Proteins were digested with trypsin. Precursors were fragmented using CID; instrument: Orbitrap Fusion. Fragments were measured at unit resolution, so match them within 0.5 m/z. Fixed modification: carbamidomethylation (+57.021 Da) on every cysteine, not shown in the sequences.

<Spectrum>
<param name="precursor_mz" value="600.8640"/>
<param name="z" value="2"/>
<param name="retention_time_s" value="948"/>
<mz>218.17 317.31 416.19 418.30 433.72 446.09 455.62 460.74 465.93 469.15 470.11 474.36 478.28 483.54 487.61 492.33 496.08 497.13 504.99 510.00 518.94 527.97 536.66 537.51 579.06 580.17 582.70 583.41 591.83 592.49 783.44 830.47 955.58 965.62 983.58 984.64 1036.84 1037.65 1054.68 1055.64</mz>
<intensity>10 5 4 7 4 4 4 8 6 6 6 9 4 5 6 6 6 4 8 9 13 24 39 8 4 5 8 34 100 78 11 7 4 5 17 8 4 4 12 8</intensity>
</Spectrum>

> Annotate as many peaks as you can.
218.17 is y2; 317.31 is y3; 418.30 is y4; 492.33 is b8²⁺; 518.94 is b9-H2O²⁺; 536.66 is y9²⁺; 591.83 is parent-H2O²⁺; 783.44 is b6; 830.47 is y7; 955.58 is a8; 965.62 is b8-H2O; 983.58 is b8; 984.64 is b8 isotope; 1054.68 is b9 or y9-NH3

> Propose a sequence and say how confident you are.
ELKRQQTVAK (near certain)

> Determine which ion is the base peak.
Peak at m/z 591.83, assigned parent-H2O²⁺: the whole peptide after loss of water.

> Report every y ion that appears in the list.
y2, y3, y4, y7 and y9.